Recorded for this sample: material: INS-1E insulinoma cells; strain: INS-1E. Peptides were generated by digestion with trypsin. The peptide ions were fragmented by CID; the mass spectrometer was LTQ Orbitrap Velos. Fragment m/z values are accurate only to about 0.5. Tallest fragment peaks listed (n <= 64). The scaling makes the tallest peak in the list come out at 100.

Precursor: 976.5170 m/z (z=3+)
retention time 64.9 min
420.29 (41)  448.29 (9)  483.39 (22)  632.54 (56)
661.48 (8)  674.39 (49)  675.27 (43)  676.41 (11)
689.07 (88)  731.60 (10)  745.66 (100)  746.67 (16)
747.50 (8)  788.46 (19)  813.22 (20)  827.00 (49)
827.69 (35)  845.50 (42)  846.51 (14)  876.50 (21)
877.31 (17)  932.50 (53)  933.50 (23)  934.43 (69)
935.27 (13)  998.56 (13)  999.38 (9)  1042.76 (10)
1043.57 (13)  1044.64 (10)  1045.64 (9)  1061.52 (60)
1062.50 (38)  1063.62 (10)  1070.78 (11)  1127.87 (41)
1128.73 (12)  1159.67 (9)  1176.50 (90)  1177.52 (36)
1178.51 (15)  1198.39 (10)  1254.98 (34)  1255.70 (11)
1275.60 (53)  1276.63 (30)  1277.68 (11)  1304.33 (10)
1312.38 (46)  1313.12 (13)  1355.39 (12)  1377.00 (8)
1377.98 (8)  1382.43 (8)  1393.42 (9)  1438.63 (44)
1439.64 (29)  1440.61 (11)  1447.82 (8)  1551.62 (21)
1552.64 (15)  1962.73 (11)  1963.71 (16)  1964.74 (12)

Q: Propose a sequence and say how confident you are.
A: (itraq8)-DLK(itraq8)PSNILYVDESGNPEC(cam)LR
Probability correct: 99%
Close rivals: -

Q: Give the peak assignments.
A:
745.66 → b8 2+
1176.50 → y10
689.07 → b7 2+
934.43 → b11 2+
1061.52 → y9
632.54 → b6 2+
932.50 → y8
1275.60 → y11
827.00 → b9 2+
674.39 → y5
1438.63 → y12
845.50 → y7
1127.87 → b15 2+
420.29 → b1
1062.50 → y9 isotope
1177.52 → y10 isotope
1254.98 → y19 2+
1276.63 → y11 isotope
1439.64 → y12 isotope
483.39 → b3 2+
876.50 → b10 2+
1551.62 → y13
788.46 → y6
1552.64 → y13 isotope
846.51 → y7 isotope
1043.57 → y9-H2O
998.56 → b12 2+
1070.78 → b14 2+
1198.39 → y18 2+
1044.64 → y9-H2O isotope
448.29 → y3
1377.00 → b7 or b19 2+

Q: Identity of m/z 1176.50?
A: The signal at m/z 1176.50 is annotated y10: the last 10 residues (DESGNPECLR), charge 1+.